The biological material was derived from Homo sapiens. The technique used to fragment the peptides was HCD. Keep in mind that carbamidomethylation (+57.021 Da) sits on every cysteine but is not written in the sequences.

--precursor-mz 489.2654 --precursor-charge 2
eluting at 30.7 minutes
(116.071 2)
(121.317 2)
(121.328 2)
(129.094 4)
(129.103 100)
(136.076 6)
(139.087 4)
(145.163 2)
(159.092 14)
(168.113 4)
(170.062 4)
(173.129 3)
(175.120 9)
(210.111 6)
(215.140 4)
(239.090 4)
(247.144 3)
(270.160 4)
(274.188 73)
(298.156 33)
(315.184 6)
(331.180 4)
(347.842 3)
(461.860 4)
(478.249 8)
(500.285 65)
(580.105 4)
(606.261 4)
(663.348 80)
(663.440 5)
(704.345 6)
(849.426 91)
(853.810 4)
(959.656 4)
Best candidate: KWYPEVR
Estimated probability: 0.98
Modifications: none
Chemical formula: C47H68N12O11
Precursor mass error: +3.3 ppm
Matched intensity: 68%
Cleavages seen: 5 of 6
Order not fixed by the main ion series: P4-E5
Labelled peaks: 136.076: Y immonium; 159.092: W immonium; 175.120: y1; 274.188: y2; 298.156: b2-NH3; 315.184: b2; 478.249: b3; 500.285: y4; 663.348: y5; 704.345: b5; 849.426: y6